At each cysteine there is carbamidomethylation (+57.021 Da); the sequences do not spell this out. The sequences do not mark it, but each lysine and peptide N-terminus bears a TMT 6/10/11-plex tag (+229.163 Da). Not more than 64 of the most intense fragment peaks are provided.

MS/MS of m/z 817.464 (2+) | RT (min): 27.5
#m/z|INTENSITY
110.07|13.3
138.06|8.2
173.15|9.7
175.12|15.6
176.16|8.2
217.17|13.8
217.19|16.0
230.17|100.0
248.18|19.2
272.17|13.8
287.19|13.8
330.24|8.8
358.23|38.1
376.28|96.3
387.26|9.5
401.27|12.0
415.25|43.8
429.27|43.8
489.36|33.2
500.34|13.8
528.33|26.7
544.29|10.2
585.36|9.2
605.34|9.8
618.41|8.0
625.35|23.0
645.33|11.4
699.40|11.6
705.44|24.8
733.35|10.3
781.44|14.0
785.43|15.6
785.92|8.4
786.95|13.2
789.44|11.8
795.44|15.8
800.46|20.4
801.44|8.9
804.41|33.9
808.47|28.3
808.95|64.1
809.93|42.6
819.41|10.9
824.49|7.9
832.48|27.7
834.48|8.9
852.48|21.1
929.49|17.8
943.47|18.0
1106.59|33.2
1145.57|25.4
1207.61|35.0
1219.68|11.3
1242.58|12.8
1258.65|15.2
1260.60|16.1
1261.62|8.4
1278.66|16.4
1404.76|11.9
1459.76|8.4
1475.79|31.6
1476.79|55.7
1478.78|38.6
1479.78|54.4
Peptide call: GQIGNTESELK (confidence 99%)
Elemental formula: C64[13C]8H122N16[15N]2O24; Calculated monoisotopic mass: 1632.9088 Da; Explained intensity: 43%; Bond coverage: 10 of 10; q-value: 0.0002; Residues the ladder does not order: none
Fragment matches: 230.17 (tag ion), 287.19 (b1), 376.28 (y1), 387.26 (a2), 415.25 (b2), 489.36 (y2), 500.34 (a3), 528.33 (b3), 585.36 (b4), 618.41 (y3), 699.40 (b5), 705.44 (y4), 800.46 (b6), 808.47 (precursor-18^2), 808.95 (precursor-17^2), 834.48 (y5), 929.49 (b7), 1106.59 (y8), 1145.57 (b9), 1219.68 (y9), 1258.65 (b10)

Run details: Species of origin: Rattus norvegicus. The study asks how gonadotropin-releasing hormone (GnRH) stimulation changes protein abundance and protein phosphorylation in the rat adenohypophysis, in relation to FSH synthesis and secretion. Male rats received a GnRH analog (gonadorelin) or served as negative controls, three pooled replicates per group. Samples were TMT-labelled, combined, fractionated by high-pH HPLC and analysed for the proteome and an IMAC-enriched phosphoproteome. The sample: material: adenohypophysis; multiplexed conditions: negative control and GnRH (gonadorelin) treated. Digestion: trypsin. Instrument: Q Exactive HF, HCD.